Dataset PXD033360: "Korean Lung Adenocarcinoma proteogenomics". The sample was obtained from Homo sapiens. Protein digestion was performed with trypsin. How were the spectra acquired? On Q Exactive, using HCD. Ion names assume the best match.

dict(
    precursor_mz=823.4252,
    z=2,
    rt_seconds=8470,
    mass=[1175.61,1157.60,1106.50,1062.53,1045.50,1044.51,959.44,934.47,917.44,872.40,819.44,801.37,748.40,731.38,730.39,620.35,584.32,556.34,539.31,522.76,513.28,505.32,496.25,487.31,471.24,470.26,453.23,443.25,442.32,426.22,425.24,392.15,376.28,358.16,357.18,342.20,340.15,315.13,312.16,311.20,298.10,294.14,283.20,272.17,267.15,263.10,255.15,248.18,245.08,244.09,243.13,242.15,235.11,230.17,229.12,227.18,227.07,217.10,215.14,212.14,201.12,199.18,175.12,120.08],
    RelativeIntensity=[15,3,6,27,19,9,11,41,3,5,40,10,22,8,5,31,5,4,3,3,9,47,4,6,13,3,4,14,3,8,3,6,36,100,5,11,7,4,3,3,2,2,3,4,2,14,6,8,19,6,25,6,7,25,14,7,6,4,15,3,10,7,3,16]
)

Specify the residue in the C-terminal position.
The residue is lysine (K).

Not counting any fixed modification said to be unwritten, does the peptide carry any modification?
Yes. On the peptide: a TMT 6/10/11-plex tag on K12.

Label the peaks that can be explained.
376.28 is y1, 505.32 is y2, 620.35 is y3, 748.40 is y4, 819.44 is y5, 934.47 is y6, 1062.53 is y7, 1175.61 is y8, 243.13 is b2, 358.16 is b3, 471.24 is b4, 487.31 is y2-H2O, 730.39 is y4-H2O, 731.38 is y4-NH3, 917.44 is y6-NH3, 1044.51 is y7-H2O, 1045.50 is y7-NH3, 522.76 is y7-H2O^2+, 1157.60 is y8-H2O, 340.15 is b3-H2O, 453.23 is b4-H2O, 215.14 is a2, 443.25 is a4, 199.18 is LL-CO internal, 201.12 is DL-CO internal, 227.07 is ED-H2O internal, 227.18 is LL internal, 229.12 is DL internal, 242.15 is LQ internal, 244.09 is QD internal, 245.08 is ED internal, 315.13 is QDA internal, 342.20 is DLL internal, 357.18 is LQD internal, 470.26 is DLLQ internal, 230.17 is tag ion

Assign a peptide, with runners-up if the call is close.
LEDLLQDAQDEK(tmt) 99%